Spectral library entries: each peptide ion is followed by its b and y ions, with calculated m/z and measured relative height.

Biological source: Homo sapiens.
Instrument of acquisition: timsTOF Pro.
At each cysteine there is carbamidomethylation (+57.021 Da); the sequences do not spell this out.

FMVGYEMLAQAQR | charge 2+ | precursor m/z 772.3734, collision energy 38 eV
378.185 386 b3
502.273 830 y4
573.310 999 y5
686.394 520 y6
817.435 403 y7
858.352 53 b7
946.477 672 y8
971.437 286 b8
1109.541 485 y9
1166.562 614 y10
1265.631 269 y11
1396.671 637 y12

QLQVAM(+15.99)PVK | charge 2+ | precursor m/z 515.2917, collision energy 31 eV
246.181 335 y2
343.234 203 y3
561.307 564 y5
660.375 999 y6
788.433 953 y7
901.518 678 y8

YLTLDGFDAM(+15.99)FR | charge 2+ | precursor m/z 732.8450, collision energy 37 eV
277.155 766 b2
322.187 999 y2
378.202 437 b3
540.260 375 y4
606.313 449 b5
655.287 641 y5
802.355 460 y6
859.377 324 y7
974.404 443 y8
1087.488 522 y9
1188.535 630 y10

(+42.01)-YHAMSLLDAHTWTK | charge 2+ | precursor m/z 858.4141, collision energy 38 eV
632.250 527 b5
672.346 594 y5
745.334 694 b6
858.410 372 y7
858.418 999 b7
973.445 500 b8

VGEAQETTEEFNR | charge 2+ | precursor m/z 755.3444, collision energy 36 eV
286.140 542 b3
436.230 735 y3
565.273 678 y4
694.315 378 y5
715.326 849 b7
795.363 849 y6
896.411 706 y7
1025.453 999 y8

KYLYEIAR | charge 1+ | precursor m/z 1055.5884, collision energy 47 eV
359.240 999 y3
405.250 612 b3
488.283 827 y4
697.356 698 b5
810.440 634 b6
881.477 913 b7

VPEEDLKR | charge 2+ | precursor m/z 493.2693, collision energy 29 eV
303.214 13 y2
416.298 239 y3
531.325 53 y4
660.367 489 y5
683.325 90 b6
789.410 999 y6
886.463 243 y7

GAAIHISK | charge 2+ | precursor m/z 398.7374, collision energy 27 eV
313.187 608 b4
347.229 749 y3
484.288 758 y4
597.372 699 y5
668.409 999 y6

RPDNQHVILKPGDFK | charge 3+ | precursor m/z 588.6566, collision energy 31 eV
254.161 54 b2
294.181 144 y2
369.188 109 b3
374.678 968 b6++
409.208 129 y3
424.212 442 b7++
459.276 193 y8++
466.230 90 y4
480.754 345 b8++
483.231 197 b4
508.811 137 y9++
537.296 220 b9++
563.282 999 y5
577.340 119 y10++
601.344 477 b10++
611.290 874 b5
678.381 119 b12++
691.377 117 y6
698.391 84 y12++
735.894 188 b13++
748.349 403 b6
804.431 78 y14++
804.461 324 y7
809.428 115 b14++
847.417 269 b7
917.545 679 y8
960.501 177 b8
1016.614 181 y9
1073.585 152 b9
1153.673 67 y10
1201.680 90 b10
1355.754 49 b12

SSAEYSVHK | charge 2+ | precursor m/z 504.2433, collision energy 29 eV
375.151 603 b4
470.272 999 y4
633.336 207 y5
762.378 801 y6
833.415 450 y7
861.374 765 b8
920.447 531 y8